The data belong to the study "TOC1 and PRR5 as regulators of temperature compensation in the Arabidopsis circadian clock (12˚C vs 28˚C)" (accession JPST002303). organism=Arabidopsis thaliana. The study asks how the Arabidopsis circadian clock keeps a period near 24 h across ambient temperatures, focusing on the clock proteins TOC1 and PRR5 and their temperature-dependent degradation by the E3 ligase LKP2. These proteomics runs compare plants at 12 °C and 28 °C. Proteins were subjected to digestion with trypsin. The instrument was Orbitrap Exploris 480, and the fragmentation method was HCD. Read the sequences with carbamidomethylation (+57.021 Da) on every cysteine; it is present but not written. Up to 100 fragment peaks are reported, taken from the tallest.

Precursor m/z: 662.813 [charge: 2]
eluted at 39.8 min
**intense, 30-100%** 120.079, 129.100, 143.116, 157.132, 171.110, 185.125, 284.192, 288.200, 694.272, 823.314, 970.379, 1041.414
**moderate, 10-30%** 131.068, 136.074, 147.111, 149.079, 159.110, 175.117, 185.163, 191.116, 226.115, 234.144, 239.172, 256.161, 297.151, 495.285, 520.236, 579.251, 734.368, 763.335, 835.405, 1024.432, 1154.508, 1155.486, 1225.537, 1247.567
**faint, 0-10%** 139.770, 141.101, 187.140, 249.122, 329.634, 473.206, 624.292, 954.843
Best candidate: VALAFEDNCASK, almost certain
Mods: only the fixed ones | Molecular formula: C56H89N15O20S | Calculated monoisotopic mass: 1323.6129 Da | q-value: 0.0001 | Measured neutral mass: 1323.611 Da
Interpreted peaks:
120.079 → imm. F
129.100 → y1-H2O
143.116 → a2
147.111 → y1
157.132 → AL-CO internal
171.110 → b2
185.125 → AL internal
234.144 → y2
256.161 → ALA internal
284.192 → b3
579.251 → y5
694.272 → y6
823.314 → y7
970.379 → y8
1041.414 → y9
1154.508 → y10
1225.537 → y11